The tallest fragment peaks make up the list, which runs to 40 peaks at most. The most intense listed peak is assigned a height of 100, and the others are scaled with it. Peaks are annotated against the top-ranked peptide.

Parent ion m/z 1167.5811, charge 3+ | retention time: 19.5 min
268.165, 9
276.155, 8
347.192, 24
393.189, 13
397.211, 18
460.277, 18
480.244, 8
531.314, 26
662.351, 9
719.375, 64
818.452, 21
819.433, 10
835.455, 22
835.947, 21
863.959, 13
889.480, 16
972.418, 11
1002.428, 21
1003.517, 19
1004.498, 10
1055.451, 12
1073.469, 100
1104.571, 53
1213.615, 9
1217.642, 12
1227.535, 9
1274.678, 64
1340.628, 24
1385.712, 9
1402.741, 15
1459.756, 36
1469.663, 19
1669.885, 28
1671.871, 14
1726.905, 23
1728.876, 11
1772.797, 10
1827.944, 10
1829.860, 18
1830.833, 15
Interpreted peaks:
268.17  internal GPL
276.16  y_2
347.19  y_3
393.19  b_4
460.28  y_4
531.31  y_5
662.35  y_6
719.38  y_7
818.45  y_8
835.46  y_17(2+)
863.96  y_18(2+)
889.48  y_9
1002.43  b_9
1003.52  y_10
1055.45  b_10-H2O
1073.47  b_10
1104.57  y_11
1217.64  y_12
1274.68  y_13
1385.71  y_14-NH3
1402.74  y_14
1459.76  y_15
1669.89  y_17
1726.91  y_18
1827.94  y_19
Peptide candidates:
* TPGHPEYGYAP(ox)GVETTTGPLGQGITNAVGMAIAEK (near certain)
Molecular formula: C153H238N40O52S; Theoretical neutral mass: 3499.6929 Da; Precursor mass error: +8.1 ppm; Cleavages seen: 20 of 34; Precursor neutral mass: 3499.721 Da

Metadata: Sample details: organism: unclassified Chromatiaceae bacterium; strain: isolate SS13; material: cells. Protease used: trypsin. Spectrometer: Q Exactive HF.